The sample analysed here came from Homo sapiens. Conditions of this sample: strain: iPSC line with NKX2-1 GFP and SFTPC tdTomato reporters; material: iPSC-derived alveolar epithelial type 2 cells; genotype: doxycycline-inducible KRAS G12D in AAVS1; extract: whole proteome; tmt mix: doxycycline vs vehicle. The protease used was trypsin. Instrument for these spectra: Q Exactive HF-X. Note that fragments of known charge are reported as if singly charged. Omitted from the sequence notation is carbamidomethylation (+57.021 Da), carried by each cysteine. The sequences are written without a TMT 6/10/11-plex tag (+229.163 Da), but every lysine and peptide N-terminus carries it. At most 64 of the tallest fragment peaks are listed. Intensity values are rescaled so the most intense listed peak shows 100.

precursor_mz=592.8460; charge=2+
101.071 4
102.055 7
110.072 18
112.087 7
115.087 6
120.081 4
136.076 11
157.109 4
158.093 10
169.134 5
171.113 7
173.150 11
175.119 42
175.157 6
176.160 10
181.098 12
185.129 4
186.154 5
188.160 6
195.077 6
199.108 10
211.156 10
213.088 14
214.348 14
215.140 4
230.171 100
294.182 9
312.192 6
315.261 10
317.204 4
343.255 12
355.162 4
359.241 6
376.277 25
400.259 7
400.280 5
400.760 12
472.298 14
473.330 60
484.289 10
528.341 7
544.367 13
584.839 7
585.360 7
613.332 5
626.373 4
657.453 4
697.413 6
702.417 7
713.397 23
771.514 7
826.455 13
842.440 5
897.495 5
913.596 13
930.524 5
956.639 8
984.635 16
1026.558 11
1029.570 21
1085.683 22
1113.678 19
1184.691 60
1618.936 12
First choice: IEPGAEALR
Certainty: 99%
Lower-ranked matches: none
Modifications: only the fixed ones; Molecular formula: C49[13C]4H90N13[15N]O16; Theoretical neutral mass: 1183.6764 Da; Mass error: +0.9 ppm; Explained intensity: 40%; Backbone bonds with an ion: 7 of 8; From protein: Kinesin-like protein KIF18B (KIF18B, Q86Y91); Organism: Homo sapiens; Measured neutral mass: 1183.677 Da; Order not fixed by the main ion series: P3-G4
Peak annotations:
175.119: y1 +R
359.241: y3 +AL
713.397: y7
842.440: y8 +E
343.255: b1 +I
472.298: b2 +E
626.373: b4 +PG
697.413: b5 +A
826.455: b6 +E
897.495: b7 +A
157.109: y1-H2O
158.093: y1-NH3
315.261: a1
1184.691: parent
102.055: Imm-E
112.087: Imm-R-NH3
230.171: whole tag